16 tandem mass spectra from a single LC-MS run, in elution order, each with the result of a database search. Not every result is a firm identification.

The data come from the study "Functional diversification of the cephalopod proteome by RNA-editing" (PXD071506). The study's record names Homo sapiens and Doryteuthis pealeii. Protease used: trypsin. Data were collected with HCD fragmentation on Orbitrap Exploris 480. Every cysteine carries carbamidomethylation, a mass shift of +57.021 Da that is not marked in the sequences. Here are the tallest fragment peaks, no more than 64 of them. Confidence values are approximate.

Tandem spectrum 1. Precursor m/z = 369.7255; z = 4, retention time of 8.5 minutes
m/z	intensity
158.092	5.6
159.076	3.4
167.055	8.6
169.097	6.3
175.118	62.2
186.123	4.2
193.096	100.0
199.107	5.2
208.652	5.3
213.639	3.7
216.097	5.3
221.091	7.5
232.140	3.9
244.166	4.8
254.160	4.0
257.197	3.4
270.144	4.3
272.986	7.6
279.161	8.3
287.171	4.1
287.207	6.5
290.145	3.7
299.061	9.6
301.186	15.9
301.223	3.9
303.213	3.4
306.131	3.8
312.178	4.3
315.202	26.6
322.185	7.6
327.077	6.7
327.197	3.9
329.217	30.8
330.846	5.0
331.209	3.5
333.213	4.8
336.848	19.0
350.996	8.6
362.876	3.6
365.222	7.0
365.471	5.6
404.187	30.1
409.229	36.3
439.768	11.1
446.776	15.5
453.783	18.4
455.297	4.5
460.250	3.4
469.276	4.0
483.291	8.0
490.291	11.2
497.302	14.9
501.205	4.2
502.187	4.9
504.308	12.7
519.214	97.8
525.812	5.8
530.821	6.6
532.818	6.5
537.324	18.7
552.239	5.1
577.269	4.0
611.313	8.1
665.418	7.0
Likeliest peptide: not identified

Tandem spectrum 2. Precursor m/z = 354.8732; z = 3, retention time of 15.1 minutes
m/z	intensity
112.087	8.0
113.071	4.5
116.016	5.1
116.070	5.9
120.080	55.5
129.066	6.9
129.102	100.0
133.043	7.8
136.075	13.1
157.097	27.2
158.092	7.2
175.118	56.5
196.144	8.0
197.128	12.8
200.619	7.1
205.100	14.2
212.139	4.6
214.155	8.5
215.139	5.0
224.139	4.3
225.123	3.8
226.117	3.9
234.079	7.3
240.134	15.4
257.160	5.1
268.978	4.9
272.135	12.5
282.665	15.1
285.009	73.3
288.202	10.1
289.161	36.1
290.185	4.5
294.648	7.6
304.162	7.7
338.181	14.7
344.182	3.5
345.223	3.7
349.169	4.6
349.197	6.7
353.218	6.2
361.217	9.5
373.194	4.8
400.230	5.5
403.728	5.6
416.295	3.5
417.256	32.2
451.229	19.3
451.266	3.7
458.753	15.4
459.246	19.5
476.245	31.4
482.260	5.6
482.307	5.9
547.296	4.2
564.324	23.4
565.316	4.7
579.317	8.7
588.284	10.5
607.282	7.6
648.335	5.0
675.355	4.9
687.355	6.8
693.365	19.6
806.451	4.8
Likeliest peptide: KQLQNYLR
Confidence: 95%
Runners-up: none
Annotated peaks: 112.09 = imm(R-NH3), 120.08 = b2-H2O++, 136.08 = imm(Y), 158.09 = y1-NH3, 175.12 = y1, 240.13 = b2-NH3, 257.16 = b2, 288.20 = y2, 349.20 = precursor-NH3+++, 353.22 = b3-NH3, 403.73 = y6++, 451.27 = y3, 459.25 = y7-NH3++, 547.30 = y4-H2O, 693.37 = y5, 806.45 = y6

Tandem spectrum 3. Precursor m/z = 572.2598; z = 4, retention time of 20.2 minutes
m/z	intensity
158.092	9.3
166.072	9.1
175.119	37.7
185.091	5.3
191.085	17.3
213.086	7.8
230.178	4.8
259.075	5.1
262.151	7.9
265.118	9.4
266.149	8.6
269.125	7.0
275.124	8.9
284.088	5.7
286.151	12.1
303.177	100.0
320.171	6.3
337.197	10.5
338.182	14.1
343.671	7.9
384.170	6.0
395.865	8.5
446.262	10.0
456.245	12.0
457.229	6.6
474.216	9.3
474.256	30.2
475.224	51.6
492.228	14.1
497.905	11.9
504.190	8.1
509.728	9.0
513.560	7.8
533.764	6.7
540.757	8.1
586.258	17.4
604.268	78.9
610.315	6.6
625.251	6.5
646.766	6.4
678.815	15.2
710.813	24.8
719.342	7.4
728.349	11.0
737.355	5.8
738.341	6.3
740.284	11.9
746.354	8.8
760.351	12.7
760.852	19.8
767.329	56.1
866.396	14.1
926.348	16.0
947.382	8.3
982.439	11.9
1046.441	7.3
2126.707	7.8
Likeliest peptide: unassigned

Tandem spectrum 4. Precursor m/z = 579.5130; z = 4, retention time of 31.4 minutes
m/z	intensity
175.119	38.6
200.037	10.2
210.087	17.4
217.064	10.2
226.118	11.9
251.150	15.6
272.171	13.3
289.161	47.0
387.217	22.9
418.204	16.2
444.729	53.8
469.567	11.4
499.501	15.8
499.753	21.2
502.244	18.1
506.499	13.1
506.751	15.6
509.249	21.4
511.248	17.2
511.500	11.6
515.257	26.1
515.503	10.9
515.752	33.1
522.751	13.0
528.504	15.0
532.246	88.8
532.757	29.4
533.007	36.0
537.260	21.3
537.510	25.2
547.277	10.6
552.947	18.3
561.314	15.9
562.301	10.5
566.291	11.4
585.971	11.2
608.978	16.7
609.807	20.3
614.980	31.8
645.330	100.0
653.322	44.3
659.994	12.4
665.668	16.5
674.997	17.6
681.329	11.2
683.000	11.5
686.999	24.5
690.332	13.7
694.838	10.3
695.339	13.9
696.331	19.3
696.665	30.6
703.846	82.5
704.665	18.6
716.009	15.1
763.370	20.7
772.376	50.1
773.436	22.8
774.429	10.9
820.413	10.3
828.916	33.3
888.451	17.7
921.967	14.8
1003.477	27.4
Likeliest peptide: AS(+79.97)SM(+15.99)SVLHTSSKDDKLNENR
Confidence: 60%
Runners-up: ASS(+79.97)M(+15.99)SVLHTSSKDDKLNENR - 30%; ASSM(+15.99)S(+79.97)VLHTSSKDDKLNENR - 5%
The site of the modification is ambiguous.
Annotated peaks (top candidate): 175.12 = y1, 251.15 = LH internal, 289.16 = y2, 387.22 = y6++, 418.20 = y3, 444.73 = y7++, 469.57 = y12+++, 502.24 = y8++, 515.26 = y13+++, 532.25 = y4, 552.95 = y14+++, 566.29 = y9++, 585.97 = y15+++, 609.81 = y10++, 614.98 = y16+++, 645.33 = y5, 653.32 = y11++, 694.84 = y12-H2O++, 695.34 = y12-NH3++, 703.85 = y12++, 763.37 = y13-H2O++, 772.38 = y13++, 828.92 = y14++, 888.45 = y7, 921.97 = y16++, 1003.48 = y8

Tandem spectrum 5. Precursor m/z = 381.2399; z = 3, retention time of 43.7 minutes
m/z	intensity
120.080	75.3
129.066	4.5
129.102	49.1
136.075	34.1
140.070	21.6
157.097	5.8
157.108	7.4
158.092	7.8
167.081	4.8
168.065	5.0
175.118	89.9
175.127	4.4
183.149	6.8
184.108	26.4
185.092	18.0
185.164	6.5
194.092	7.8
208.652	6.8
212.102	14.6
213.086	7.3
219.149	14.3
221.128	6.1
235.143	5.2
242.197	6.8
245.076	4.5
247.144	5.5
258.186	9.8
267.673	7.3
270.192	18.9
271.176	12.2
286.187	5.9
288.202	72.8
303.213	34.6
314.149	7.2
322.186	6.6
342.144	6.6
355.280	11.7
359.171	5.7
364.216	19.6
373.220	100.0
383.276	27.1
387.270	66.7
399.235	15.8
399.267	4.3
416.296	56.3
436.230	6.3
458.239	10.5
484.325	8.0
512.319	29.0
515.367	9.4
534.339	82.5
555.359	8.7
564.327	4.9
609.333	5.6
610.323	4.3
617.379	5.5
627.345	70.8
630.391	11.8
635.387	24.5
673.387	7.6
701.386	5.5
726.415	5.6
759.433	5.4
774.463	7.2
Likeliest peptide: RLLEDVRLK
Confidence: 75%
Runners-up: RLLEDVLRK - 5%
Two adjacent residues could be the other way round.
Annotated peaks (top candidate): 129.10 = y1-H2O, 208.65 = y3++, 242.20 = a2, 258.19 = y4++, 270.19 = b2, 355.28 = a3, 383.28 = b3, 399.27 = y3-NH3, 416.30 = y3, 484.33 = a4, 512.32 = b4, 515.37 = y4, 609.33 = b5-H2O, 610.32 = b5-NH3, 627.35 = b5, 630.39 = y5, 726.42 = b6, 759.43 = y6

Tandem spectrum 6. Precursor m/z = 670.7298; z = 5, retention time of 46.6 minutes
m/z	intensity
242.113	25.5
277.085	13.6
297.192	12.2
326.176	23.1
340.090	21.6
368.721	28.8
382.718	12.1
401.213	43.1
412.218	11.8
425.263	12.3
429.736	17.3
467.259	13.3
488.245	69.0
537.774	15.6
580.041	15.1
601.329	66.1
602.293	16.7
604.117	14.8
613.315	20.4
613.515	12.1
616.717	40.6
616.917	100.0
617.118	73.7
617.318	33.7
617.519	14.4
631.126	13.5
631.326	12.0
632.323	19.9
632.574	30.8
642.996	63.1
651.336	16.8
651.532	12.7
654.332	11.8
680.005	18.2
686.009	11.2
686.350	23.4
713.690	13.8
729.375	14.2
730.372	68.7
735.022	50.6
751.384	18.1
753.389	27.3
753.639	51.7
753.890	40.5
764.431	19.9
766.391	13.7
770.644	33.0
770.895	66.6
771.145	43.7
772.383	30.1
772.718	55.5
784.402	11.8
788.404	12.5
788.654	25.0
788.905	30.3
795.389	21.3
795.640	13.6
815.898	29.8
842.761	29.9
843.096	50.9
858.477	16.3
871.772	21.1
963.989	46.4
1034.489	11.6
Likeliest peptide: no peptide assigned

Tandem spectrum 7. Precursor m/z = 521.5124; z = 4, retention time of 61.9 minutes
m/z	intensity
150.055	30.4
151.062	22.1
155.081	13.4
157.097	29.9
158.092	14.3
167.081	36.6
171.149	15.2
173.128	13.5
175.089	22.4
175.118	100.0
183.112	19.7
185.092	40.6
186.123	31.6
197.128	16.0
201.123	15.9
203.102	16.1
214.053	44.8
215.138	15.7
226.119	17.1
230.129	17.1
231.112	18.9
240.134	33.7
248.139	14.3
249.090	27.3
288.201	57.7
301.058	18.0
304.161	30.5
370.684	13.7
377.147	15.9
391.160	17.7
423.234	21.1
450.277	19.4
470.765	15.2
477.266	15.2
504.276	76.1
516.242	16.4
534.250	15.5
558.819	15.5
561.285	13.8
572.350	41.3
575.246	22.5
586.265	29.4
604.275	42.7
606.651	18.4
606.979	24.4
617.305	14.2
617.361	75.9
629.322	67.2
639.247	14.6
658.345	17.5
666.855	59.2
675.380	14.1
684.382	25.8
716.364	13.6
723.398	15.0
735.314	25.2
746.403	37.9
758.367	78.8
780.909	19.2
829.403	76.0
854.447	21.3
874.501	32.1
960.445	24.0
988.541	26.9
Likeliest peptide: unknown

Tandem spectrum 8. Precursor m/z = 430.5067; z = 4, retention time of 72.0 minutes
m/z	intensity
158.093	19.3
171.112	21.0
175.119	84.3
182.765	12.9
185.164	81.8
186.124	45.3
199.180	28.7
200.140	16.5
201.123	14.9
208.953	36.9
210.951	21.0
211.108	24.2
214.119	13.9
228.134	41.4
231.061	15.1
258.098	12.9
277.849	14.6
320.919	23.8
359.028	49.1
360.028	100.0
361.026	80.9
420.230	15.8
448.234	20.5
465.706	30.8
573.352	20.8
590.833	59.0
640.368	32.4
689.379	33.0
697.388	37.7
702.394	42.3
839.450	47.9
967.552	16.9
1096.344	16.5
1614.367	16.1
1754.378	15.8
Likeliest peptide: VILNVGGVKHEVLWR
Confidence: 99%
Runners-up: none
Annotated peaks: 158.09 = y1-NH3, 175.12 = y1, 185.16 = a2, 214.12 = VGG internal, 420.23 = y6++, 573.35 = y4, 590.83 = y10++, 640.37 = y11++, 697.39 = y12++, 702.39 = y5, 839.45 = y6, 967.55 = y7

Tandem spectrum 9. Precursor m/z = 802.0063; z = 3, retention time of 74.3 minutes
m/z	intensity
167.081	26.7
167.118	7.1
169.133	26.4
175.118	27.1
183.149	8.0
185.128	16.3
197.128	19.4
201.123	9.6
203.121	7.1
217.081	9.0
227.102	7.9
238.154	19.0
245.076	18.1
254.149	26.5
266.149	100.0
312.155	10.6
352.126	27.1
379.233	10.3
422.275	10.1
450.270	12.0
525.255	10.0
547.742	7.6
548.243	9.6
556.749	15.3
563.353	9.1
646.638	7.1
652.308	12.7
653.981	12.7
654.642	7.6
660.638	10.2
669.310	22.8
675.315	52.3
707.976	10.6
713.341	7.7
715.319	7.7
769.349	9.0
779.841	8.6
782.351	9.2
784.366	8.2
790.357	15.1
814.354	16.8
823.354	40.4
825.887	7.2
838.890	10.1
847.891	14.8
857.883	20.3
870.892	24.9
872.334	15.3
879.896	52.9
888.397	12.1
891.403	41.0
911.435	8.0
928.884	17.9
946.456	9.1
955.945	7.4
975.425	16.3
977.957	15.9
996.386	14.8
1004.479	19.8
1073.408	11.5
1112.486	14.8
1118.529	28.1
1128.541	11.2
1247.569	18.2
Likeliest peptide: ALS(+79.97)PVLSEMSVHSTAM(+15.99)S(+79.97)HTSR
Confidence: 55%
Runners-up: ALS(+79.97)PVLSEMSVHSTAM(+15.99)SHTS(+79.97)R - 20%; ALS(+79.97)PVLSEMSVHST(+79.97)AM(+15.99)SHTSR - 10%; ALS(+79.97)PVLSEMSVHSTAM(+15.99)SHT(+79.97)SR - 10%
The site of the modification is ambiguous.
Annotated peaks (top candidate): 167.12 = b2-H2O, 175.12 = y1, 185.13 = b2, 254.15 = b3-H3PO4, 352.13 = b3, 450.27 = b5-H3PO4, 548.24 = b5, 556.75 = y10-H3PO4++, 563.35 = b6-H3PO4, 715.32 = y13-H3PO4++, 769.35 = precursor-H3PO4+++, 779.84 = y14-H3PO4++, 823.35 = y15-H3PO4++, 872.33 = y15++, 879.90 = y16-H3PO4++, 888.40 = y8-H3PO4, 928.88 = y16++, 975.43 = y9-H3PO4, 977.96 = y18-H3PO4++, 1073.41 = y9, 1112.49 = y10-H3PO4

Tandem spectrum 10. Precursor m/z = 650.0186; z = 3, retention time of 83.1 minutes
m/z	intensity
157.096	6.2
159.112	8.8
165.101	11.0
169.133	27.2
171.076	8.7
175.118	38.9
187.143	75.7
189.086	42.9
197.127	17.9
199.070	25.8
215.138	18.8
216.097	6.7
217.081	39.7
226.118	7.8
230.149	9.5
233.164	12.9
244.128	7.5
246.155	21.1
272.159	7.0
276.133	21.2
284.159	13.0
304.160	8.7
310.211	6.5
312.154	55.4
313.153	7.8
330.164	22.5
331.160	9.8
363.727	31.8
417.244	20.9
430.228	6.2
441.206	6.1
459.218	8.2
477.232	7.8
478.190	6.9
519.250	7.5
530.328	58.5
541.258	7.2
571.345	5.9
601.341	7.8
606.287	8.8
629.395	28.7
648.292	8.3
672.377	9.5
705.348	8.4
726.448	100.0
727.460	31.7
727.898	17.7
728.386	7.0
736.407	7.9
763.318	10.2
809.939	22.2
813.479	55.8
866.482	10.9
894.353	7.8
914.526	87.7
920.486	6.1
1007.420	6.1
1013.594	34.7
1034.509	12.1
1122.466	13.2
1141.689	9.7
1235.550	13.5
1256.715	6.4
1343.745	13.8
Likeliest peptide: DTLFQSDKVTSPVLLER
Confidence: 99%
Runners-up: none
Annotated peaks: 169.13 = PV-CO internal, 175.12 = y1, 189.09 = a2, 197.13 = PV internal, 199.07 = b2-H2O, 216.10 = QS internal, 217.08 = b2, 244.13 = DK internal, 276.13 = FQ internal, 284.16 = SPV internal, 304.16 = y2, 310.21 = PVL internal, 312.15 = b3-H2O, 330.16 = b3, 331.16 = SDK internal, 363.73 = y6++, 417.24 = y3, 430.23 = SDKV internal, 459.22 = b4-H2O, 477.23 = b4, 478.19 = FQSD internal, 530.33 = y4, 571.35 = y10++, 629.40 = y5, 672.38 = y12++, 726.45 = y6, 727.90 = y13-NH3++, 736.41 = y13++, 809.94 = y14++, 813.48 = y7, 866.48 = y15++, 914.53 = y8, 1013.59 = y9, 1034.51 = b9, 1141.69 = y10, 1256.72 = y11, 1343.75 = y12
Looks chimeric with: TIGVITKLDLMDEGTDAR (3+), giving 215.14 = b2, 246.16 = y2, 272.16 = b3, 519.25 = y5, 648.29 = y6, 763.32 = y7, 894.35 = y8, 1122.47 = y10, 1235.55 = y11

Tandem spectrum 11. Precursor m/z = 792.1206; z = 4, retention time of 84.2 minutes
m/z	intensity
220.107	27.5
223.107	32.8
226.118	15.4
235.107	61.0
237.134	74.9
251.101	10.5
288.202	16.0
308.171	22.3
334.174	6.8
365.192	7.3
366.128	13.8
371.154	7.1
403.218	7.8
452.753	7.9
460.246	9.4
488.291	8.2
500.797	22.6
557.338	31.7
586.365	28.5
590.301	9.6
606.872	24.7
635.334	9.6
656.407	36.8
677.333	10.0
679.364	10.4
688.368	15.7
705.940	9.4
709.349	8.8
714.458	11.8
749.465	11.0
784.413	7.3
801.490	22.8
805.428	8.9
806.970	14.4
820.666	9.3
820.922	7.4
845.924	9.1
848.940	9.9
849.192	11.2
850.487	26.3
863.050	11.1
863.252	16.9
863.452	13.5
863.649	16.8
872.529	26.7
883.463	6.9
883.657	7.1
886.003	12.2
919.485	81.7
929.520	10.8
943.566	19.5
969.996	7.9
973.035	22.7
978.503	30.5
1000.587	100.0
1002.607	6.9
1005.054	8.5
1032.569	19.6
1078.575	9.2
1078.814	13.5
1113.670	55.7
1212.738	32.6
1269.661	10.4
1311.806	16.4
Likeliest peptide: no confident match

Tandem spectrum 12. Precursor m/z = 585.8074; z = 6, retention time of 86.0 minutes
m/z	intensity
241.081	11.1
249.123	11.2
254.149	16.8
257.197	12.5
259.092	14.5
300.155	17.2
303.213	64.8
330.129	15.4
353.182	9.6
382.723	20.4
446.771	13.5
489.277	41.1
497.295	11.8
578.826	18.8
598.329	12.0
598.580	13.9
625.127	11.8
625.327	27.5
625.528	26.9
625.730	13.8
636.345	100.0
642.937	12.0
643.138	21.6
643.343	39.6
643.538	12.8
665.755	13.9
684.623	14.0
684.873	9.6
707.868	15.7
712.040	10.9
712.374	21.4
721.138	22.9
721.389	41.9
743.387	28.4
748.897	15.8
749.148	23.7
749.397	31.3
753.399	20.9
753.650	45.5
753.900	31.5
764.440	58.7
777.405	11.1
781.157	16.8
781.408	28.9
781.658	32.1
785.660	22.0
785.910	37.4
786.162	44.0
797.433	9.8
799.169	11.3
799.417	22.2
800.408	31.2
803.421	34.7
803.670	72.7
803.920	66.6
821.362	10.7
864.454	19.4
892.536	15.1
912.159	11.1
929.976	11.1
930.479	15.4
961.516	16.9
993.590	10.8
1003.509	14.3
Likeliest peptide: no peptide assigned

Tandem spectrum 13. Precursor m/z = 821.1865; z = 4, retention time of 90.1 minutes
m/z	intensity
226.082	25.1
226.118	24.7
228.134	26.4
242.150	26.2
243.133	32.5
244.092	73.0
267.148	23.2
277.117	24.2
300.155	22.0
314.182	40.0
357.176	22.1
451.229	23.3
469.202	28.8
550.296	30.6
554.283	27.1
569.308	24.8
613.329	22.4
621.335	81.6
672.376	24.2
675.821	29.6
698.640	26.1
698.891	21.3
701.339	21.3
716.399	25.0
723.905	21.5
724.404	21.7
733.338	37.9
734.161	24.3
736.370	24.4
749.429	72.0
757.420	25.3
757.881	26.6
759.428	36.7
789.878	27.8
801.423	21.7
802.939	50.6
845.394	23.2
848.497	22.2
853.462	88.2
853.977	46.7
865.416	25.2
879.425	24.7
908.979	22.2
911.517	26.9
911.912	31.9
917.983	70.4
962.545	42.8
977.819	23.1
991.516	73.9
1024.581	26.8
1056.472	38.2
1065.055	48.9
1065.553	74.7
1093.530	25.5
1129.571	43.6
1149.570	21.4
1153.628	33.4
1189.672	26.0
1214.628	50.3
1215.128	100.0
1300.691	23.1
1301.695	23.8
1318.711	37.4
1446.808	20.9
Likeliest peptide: unidentified

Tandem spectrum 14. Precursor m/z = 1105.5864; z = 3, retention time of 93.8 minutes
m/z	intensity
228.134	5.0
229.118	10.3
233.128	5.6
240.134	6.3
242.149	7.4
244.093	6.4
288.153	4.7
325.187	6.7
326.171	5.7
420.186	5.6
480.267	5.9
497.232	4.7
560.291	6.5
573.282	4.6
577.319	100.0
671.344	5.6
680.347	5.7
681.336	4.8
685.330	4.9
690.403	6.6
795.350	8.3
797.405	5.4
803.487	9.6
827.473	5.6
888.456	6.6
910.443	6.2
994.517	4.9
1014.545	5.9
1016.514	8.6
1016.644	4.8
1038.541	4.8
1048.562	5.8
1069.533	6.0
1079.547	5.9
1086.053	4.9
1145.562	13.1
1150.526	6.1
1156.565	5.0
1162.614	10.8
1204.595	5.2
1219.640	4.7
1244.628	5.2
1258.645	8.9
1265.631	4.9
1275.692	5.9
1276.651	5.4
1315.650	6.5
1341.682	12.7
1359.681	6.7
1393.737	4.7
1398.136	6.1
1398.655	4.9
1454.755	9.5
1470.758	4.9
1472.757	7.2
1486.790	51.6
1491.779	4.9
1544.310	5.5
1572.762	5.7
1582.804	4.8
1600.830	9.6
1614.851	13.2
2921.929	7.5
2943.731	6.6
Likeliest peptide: DLPPLFNFTAQELTIQPNLNNMLIPPHAR
Confidence: 90%
Runners-up: none
Annotated peaks: 228.13 = NL internal, 229.12 = b2, 242.15 = IQ internal, 325.19 = PNL internal, 326.17 = b3, 480.27 = y4, 560.29 = y5-NH3, 577.32 = y5, 690.40 = y6, 803.49 = y7, 1048.56 = y9, 1162.61 = y10, 1244.63 = b11, 1275.69 = y11, 1486.79 = y13, 1614.85 = y14

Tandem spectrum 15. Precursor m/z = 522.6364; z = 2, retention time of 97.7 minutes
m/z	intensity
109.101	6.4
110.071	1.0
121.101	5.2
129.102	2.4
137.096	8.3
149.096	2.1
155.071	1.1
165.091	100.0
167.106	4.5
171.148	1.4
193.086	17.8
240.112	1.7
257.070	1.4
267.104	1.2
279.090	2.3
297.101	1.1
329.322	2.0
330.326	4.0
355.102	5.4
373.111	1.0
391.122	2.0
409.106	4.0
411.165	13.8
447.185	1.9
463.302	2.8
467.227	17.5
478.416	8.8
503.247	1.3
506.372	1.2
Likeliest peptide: not identified

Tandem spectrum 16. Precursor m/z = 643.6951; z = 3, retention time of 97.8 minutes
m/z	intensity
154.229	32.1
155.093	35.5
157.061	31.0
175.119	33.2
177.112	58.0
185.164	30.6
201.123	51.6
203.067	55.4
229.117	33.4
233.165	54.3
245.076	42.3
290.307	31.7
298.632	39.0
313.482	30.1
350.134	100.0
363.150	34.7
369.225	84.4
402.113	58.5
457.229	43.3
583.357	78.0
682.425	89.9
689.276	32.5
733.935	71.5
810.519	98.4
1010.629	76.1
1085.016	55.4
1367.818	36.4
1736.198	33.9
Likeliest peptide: no reliable match